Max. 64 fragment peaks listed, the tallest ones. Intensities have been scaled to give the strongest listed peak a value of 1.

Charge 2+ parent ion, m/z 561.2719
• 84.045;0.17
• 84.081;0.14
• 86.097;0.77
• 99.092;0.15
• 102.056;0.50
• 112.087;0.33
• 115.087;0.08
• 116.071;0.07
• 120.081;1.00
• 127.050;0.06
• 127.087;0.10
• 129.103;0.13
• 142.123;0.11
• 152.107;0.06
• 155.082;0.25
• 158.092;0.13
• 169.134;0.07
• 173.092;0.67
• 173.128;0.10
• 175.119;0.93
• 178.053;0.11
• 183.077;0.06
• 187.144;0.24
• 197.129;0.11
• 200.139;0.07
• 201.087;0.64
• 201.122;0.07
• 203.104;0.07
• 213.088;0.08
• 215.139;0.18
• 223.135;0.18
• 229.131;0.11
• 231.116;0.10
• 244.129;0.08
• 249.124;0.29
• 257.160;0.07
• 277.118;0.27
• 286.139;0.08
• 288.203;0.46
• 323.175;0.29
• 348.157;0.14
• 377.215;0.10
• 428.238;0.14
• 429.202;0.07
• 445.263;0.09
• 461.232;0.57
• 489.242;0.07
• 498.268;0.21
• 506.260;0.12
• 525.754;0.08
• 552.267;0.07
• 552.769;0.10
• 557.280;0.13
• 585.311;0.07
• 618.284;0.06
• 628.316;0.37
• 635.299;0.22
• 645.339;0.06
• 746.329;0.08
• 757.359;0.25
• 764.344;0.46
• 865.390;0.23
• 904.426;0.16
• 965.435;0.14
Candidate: AEFEAENRR (prob. 99%)
Formula: C46H72N16O17 | Precursor error: +2.8 ppm | Intensity explained: 55% | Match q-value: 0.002 | Order not fixed by the main ion series: A5-E6, N7-R8
Assigned peaks:
• 84.045;0.17 = E-18 immonium
• 84.081;0.14 = n/a
• 86.097;0.77 = n/a
• 99.092;0.15 = n/a
• 102.056;0.50 = E immonium
• 112.087;0.33 = R-17 immonium
• 115.087;0.08 = n/a
• 116.071;0.07 = n/a
• 120.081;1.00 = F immonium
• 127.050;0.06 = n/a
• 127.087;0.10 = n/a
• 129.103;0.13 = n/a
• 142.123;0.11 = n/a
• 152.107;0.06 = n/a
• 155.082;0.25 = n/a
• 158.092;0.13 = y1-17
• 169.134;0.07 = n/a
• 173.092;0.67 = a2
• 173.128;0.10 = n/a
• 175.119;0.93 = y1
• 178.053;0.11 = n/a
• 183.077;0.06 = b2-18
• 187.144;0.24 = n/a
• 197.129;0.11 = n/a
• 200.139;0.07 = n/a
• 201.087;0.64 = b2
• 201.122;0.07 = n/a
• 203.104;0.07 = n/a
• 213.088;0.08 = n/a
• 215.139;0.18 = n/a
• 223.135;0.18 = n/a
• 229.131;0.11 = n/a
• 231.116;0.10 = n/a
• 244.129;0.08 = n/a
• 249.124;0.29 = internal-EF-28
• 257.160;0.07 = n/a
• 277.118;0.27 = internal-EF
• 286.139;0.08 = n/a
• 288.203;0.46 = n/a
• 323.175;0.29 = y5^2
• 348.157;0.14 = b3
• 377.215;0.10 = n/a
• 428.238;0.14 = y3-17
• 429.202;0.07 = n/a
• 445.263;0.09 = y3
• 461.232;0.57 = y7^2
• 489.242;0.07 = n/a
• 498.268;0.21 = n/a
• 506.260;0.12 = n/a
• 525.754;0.08 = y8^2
• 552.267;0.07 = p-18^2
• 552.769;0.10 = n/a
• 557.280;0.13 = y4-17
• 585.311;0.07 = n/a
• 618.284;0.06 = n/a
• 628.316;0.37 = y5-17
• 635.299;0.22 = n/a
• 645.339;0.06 = y5
• 746.329;0.08 = n/a
• 757.359;0.25 = y6-17
• 764.344;0.46 = n/a
• 865.390;0.23 = n/a
• 904.426;0.16 = y7-17
• 965.435;0.14 = n/a

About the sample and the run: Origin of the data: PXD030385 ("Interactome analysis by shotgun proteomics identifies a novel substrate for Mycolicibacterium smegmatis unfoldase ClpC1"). Taxonomy: Mycolicibacterium smegmatis MC2 155. Experimental condition: strain: MC2155; treatment: anti-FLAG co-immunoprecipitation. The proteins underwent trypsin digestion. Run on Q Exactive.